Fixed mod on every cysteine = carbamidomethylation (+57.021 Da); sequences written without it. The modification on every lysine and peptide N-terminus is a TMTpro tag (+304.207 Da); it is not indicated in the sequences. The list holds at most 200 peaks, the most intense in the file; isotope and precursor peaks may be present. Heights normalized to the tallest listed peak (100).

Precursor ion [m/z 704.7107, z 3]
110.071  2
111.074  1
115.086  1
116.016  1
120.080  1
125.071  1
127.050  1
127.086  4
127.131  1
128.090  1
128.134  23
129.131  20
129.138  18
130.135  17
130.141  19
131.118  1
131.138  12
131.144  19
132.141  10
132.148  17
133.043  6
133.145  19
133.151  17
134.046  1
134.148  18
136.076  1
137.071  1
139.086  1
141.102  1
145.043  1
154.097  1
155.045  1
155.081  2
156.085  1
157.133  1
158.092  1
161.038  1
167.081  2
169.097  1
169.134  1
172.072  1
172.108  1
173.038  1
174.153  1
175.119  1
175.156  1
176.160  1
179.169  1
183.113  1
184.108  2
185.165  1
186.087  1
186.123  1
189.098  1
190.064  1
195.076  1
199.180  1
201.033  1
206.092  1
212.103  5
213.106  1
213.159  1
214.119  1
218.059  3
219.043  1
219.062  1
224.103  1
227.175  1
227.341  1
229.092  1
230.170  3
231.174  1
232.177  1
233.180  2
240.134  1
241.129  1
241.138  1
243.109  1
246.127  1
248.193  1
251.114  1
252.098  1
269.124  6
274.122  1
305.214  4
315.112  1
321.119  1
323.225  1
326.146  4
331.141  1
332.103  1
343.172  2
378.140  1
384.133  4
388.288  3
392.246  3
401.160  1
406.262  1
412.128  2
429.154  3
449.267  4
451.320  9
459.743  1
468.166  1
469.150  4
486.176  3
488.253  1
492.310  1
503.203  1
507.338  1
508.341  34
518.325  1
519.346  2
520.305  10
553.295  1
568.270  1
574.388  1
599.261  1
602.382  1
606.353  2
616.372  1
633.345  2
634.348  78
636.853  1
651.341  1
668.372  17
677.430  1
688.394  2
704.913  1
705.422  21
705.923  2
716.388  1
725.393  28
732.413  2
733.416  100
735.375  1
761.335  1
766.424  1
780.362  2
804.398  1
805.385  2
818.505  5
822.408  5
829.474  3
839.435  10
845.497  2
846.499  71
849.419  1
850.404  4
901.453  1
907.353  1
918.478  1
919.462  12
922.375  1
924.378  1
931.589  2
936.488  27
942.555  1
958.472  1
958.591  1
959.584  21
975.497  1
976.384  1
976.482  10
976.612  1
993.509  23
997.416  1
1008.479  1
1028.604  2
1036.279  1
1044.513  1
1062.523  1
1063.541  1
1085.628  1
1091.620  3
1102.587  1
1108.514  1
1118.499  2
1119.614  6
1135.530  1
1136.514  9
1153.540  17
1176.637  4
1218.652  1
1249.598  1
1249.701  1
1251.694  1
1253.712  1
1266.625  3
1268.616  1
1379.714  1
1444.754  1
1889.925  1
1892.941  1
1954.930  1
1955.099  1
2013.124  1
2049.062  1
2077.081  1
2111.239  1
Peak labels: 451.320 is y1+, 508.341 is y2+, 668.372 is y3+, 725.393 is y4+, 839.435 is y5+, 936.488 is y6+, 993.509 is y7+, 1153.540 is y8+, 1266.625 is y9+, 1379.714 is y10+, 392.246 is b1+, 449.267 is b2+, 520.305 is b3+, 634.348 is b4+, 733.416 is b5+, 846.499 is b6+, 959.584 is b7+, 1119.614 is b8+, 1176.637 is b9+, 1444.754 is b12+, 651.341 is y3-NH3+, 822.408 is y5-NH3+, 919.462 is y6-NH3+, 976.482 is y7-NH3+, 1136.514 is y8-NH3+, 1249.598 is y9-NH3+, 716.388 is b5-NH3+, 829.474 is b6-NH3+, 942.555 is b7-NH3+, 1102.587 is b8-NH3+, 492.310 is a3+, 606.353 is a4+, 705.422 is a5+, 818.505 is a6+, 931.589 is a7+, 1091.620 is a8+, 127.086 is GP-CO internal, 155.081 is GP internal, 158.092 is AN-CO internal, 172.072 is NG internal, 184.108 is PN-CO internal, 185.165 is VL-CO internal, 186.087 is AN internal, 186.123 is NV-CO internal, 190.064 is CG-CO internal, 199.180 is LI-CO internal, 212.103 is PN internal, 213.159 is VL internal, 214.119 is NV internal, 218.059 is CG internal, 227.175 is LI internal, 243.109 is GAN internal, 246.127 is IC-CO internal, 269.124 is GPN internal, 274.122 is IC internal, 315.112 is CGP internal, 326.146 is GPNG internal, 331.141 is ICG internal, 332.103 is NGC internal, 429.154 is CGPN internal, 486.176 is PNGCG internal, 133.043 is C(cam) immonium, 305.214 is intact tag, 127.131 is reporter ion, 128.134 is reporter ion, 129.131 is reporter ion, 129.138 is reporter ion, 130.135 is reporter ion, 130.141 is reporter ion, 131.138 is reporter ion, 131.144 is reporter ion, 132.141 is reporter ion, 132.148 is reporter ion, 133.145 is reporter ion, 133.151 is reporter ion, 134.148 is reporter ion, 128.090 is GP-CO internal 13C, 134.046 is C(cam) immonium 13C, 156.085 is GP internal 13C, 213.106 is PN internal 13C, 219.062 is CG internal 13C
Leading candidate: SGANVLICGPNGCGK
Certainty: high
Precursor error: -0.5 ppm; Intensity explained: 88%; Cleavages seen: 14 of 14; From protein: ATP-binding cassette sub-family D member 3 (Abcd3, P16970); Protein positions: 465-479; Species: Rattus norvegicus

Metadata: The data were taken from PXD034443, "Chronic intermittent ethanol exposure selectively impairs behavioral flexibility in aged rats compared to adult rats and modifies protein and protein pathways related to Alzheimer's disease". The biological material was derived from Rattus norvegicus. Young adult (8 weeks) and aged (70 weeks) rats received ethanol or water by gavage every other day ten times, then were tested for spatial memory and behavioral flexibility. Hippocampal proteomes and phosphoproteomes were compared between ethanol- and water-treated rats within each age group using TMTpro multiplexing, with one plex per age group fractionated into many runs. Cleaved with trypsin. Run on Q Exactive HF.